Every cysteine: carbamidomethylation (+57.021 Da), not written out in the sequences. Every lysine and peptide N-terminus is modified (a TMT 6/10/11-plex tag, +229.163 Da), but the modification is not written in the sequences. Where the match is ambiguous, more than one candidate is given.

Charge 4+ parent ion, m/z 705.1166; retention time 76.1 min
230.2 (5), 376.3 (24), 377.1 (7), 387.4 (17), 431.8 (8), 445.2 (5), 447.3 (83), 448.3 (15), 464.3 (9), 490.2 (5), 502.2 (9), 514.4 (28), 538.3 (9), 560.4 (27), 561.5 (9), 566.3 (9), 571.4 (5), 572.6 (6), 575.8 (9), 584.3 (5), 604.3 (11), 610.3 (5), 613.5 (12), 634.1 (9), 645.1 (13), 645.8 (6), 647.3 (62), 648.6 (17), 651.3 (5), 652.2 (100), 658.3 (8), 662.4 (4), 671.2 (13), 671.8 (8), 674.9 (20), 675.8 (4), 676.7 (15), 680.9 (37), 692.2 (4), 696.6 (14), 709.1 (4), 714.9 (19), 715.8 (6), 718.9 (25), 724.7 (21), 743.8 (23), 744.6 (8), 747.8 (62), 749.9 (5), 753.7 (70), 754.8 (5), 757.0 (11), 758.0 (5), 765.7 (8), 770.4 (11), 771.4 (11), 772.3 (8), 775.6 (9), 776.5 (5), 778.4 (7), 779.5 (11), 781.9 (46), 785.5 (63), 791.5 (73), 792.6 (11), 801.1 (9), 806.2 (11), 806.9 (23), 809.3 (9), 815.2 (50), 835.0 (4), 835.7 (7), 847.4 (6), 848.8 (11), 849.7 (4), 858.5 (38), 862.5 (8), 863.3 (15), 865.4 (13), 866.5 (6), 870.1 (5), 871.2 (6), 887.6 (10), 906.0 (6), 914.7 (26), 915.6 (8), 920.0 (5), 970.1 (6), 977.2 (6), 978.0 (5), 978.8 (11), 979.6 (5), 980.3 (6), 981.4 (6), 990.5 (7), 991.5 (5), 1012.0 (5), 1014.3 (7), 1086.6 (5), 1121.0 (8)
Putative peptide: YAPTEAQLNAVDALIDSMSLAK, carrying a calcium ion in place of two protons (+37.947 Da) at an undetermined site
Conf.: strong
Alternative assignments: n/a
Protein: X-ray repair cross-complementing protein 5 (XRCC5, P13010)
Fragment matches: y1 376.3, y1 M+1 377.1, y2 447.3, y2 M+1 448.3, b2 464.3, y3 560.4, y3 M+1 561.5, y4 647.3, b4 662.4, y5 778.4, b5 791.5, b5 M+1 792.6, y13(2+) 801.1, b6 862.5, y6 865.4, y6 M+1 866.5, y15(2+) 914.7, y16(2+) 978.8, b7 990.5, b7 M+1 991.5, b8-NH3 1086.6

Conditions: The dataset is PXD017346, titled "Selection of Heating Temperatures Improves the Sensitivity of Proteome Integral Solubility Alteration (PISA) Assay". The sample comes from Homo sapiens. Sample details: material: cell line lysate. The protease used was trypsin. Fragmentation by CID; spectra measured on Orbitrap Fusion. Fragments were measured at unit resolution, so match them within 0.5 m/z.